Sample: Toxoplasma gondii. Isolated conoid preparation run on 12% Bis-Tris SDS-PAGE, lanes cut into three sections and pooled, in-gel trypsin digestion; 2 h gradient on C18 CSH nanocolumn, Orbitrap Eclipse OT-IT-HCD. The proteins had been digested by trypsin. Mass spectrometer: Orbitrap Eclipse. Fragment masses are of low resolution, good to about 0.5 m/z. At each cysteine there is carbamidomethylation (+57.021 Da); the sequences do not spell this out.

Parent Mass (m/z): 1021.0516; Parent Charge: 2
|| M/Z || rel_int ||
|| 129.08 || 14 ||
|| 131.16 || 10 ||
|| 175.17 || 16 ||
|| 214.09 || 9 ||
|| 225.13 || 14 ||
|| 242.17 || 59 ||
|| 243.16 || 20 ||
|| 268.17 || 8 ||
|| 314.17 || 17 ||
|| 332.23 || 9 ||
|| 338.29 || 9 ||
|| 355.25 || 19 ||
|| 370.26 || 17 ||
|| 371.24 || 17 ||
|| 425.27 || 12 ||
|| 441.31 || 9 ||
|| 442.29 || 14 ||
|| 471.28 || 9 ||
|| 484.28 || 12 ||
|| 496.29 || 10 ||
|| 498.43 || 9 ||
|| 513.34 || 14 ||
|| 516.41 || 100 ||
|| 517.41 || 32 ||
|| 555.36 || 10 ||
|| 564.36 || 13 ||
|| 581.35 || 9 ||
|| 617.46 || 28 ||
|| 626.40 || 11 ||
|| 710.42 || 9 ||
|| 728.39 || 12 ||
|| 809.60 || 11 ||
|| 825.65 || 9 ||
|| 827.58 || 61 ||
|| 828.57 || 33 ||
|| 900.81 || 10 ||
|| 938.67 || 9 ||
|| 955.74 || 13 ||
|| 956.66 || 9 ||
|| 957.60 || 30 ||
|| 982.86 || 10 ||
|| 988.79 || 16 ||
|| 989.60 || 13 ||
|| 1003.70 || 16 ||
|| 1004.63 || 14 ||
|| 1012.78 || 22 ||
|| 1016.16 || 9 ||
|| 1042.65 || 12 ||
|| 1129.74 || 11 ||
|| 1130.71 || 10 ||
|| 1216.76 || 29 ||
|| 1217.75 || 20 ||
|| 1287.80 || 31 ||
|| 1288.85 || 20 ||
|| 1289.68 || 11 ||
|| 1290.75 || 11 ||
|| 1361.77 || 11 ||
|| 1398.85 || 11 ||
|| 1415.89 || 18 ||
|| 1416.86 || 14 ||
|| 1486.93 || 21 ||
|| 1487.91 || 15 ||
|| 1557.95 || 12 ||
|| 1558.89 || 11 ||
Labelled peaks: 332.23 y3 | 516.41 y5 | 617.46 y6 | 827.58 y8 | 955.74 y9 | 1042.65 y10 | 1129.74 y11 | 1216.76 y12 | 1287.80 y13 | 1415.89 y14 | 1486.93 y15 | 1557.95 y16 | 900.81 y18^2+ | 242.17 b2 | 355.25 b3 | 484.28 b4 | 555.36 b5 | 626.40 b6 | 825.65 b8 | 498.43 y5-H2O | 809.60 y8-H2O | 938.67 y9-NH3 | 1398.85 y14-NH3 | 225.13 b2-NH3 | 338.29 b3-NH3 | 517.41 y5 isotope | 828.57 y8 isotope | 956.66 y9 isotope | 1130.71 y11 isotope | 1217.75 y12 isotope | 1288.85 y13 isotope | 1416.86 y14 isotope | 1487.91 y15 isotope | 1558.89 y16 isotope
Possible identities:
  IQLEAAQASSSQPLTPSGKK, very high, 99%
Mods: none
Chemical formula: C87H149N25O31
Error: +1.7 ppm
Backbone bonds with an ion: 14 of 19
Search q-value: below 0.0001
Protein's organism: Toxoplasma gondii
Measured neutral mass: 2040.089 Da